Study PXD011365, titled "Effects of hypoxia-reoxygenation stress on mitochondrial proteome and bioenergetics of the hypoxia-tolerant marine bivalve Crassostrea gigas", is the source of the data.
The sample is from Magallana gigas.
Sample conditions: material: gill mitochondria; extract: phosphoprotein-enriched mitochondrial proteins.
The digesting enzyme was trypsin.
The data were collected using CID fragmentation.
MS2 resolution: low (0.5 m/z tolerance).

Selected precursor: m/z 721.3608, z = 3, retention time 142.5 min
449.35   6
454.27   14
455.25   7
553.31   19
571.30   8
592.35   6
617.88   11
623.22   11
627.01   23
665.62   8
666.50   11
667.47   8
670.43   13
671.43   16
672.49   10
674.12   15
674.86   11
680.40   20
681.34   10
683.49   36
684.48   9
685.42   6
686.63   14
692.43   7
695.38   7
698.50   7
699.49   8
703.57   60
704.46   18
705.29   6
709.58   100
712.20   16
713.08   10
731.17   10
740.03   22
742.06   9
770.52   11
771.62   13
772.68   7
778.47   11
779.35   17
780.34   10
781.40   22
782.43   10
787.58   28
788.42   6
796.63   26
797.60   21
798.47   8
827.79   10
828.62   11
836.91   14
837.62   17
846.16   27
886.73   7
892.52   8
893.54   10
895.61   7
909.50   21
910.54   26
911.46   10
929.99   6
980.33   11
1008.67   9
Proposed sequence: ENEVVLLIDEVQTGC(+71.04)GSTGK (0.90)
Formula: C90H152N24O35S
Residues whose order the peaks leave open: E1-E3, D9-V11, G16-T18, G19-K20
Peaks accounted for:
449.35	y5
454.27	b4-H2O
553.31	b5-H2O
571.30	b5
623.22	y6
627.01	y12++
680.40	y7
681.34	y7 iso1
683.49	y13++
740.03	y14++
742.06	b13++
770.52	b14++
781.40	y8
782.43	y8 iso1
796.63	y15++
846.16	y16++
893.54	b8-NH3
895.61	y17++
909.50	y9
910.54	b8
911.46	b8 iso1
980.33	b18++